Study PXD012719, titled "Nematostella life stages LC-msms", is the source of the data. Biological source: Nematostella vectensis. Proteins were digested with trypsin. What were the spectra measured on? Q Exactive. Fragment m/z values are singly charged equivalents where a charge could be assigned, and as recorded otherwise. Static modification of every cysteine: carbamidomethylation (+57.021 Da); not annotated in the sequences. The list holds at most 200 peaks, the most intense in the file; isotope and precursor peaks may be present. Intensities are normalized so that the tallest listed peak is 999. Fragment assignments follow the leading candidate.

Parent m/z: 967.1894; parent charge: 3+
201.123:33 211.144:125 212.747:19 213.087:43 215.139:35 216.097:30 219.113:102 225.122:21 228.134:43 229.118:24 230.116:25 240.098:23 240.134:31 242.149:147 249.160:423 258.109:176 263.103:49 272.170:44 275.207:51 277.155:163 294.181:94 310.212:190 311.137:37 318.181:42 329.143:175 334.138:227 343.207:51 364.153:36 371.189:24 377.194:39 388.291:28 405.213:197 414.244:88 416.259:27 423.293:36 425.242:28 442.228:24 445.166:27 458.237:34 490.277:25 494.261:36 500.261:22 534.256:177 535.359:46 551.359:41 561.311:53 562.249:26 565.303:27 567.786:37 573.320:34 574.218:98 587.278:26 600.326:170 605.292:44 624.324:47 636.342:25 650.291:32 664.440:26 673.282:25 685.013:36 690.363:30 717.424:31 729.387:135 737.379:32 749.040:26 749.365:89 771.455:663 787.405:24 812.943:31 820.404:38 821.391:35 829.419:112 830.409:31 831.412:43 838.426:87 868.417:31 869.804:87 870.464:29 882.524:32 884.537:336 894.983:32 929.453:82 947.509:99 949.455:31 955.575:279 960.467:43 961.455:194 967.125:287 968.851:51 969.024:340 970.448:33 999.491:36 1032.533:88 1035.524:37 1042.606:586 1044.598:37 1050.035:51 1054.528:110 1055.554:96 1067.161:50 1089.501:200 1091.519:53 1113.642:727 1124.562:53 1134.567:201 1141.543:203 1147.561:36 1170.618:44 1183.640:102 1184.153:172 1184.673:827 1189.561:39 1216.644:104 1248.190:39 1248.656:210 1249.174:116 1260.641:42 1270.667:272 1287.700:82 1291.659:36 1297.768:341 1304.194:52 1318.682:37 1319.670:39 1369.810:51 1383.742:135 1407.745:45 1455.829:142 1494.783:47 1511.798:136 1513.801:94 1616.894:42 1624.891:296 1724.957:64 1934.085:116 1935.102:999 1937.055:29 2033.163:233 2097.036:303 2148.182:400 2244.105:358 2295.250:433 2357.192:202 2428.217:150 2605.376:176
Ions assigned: 275.207: y2, 388.291: y3, 535.359: y4, 1270.667: y10, 1383.742: y11, 1511.798: y12, 1624.891: y13, 812.943: y13++, 1934.085: y16, 2033.163: y17, 2148.182: y18, 2295.250: y19, 1183.640: y20++, 1248.190: y21++, 277.155: b2, 405.213: b3, 534.256: b4, 605.292: b5, 1494.783: y12-NH3, 2605.376: y22-H2O, 587.278: b5-H2O, 249.160: a2, 310.212: internal VPL, 311.137: internal QEA-H2O, 329.143: internal QEA, 334.138: internal AFD, 371.189: internal LQE, 423.293: internal PLVI, 425.242: internal DVPL, 442.228: internal LQEA, 664.440: internal PLVIQL
Best hit: YLQEAFDVPLVIQLTDDEKFFLKK
Probability correct: 99%
Chemical formula: C138H211N29O39
Theoretical neutral mass: 2898.5419 Da
Precursor error: +1.5 ppm
From protein: Tryptophan--tRNA ligase, cytoplasmic (NEMVEDRAFT_v1g217048, A7ST23)
Organism: Nematostella vectensis
Neutral mass: 2898.546 Da
Residues the ladder does not order: Y1-L2, P9-V11, T15-F20